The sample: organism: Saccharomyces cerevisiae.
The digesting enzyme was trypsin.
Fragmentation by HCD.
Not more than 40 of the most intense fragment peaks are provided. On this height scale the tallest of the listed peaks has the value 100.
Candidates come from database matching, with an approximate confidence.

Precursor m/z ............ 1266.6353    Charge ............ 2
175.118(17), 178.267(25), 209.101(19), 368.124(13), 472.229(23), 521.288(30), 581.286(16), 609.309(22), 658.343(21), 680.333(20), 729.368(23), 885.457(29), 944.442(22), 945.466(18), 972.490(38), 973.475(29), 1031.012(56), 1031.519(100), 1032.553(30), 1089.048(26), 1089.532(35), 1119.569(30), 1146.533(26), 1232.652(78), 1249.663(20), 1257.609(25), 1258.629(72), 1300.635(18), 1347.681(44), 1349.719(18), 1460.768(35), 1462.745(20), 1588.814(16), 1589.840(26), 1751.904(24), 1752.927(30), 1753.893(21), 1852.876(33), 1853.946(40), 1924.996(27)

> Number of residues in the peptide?
Length: 23 residues.

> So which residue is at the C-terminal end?
Arginine, R.

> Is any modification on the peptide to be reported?
Yes, modified as follows: deamidation on N4.

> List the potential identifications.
{"LKDN(+0.98)HATYQLDLFSGVAHGFAAR": 0.95}

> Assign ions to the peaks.
- 1031.519: y19^2+i
- 1232.652: y12
- 1031.012: y19^2
- 1347.681: y13
- 972.490: y10
- 1460.768: y14
- 521.288: y5
- 1119.569: y11
- 885.457: y9
- 1257.609: precursor-H2O^2
- 1751.904: y16
- 729.368: y7
- 944.442: b8
- 609.309: b5
- 658.343: y6
- 680.333: b6
- 209.101: int HA
- 1300.635: b11
- 175.118: y1
- 1588.814: y15

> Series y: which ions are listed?
y1, y5, y6, y7, y9, y10, y11, y12, y13, y14, y15, y16 and y19.

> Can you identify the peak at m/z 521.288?
The ion y5 gives the peak at m/z 521.288; it corresponds to the last 5 residues (GFAAR), charge 1+.

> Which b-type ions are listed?
b5, b6, b8 and b11.

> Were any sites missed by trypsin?
n = 1; after K2.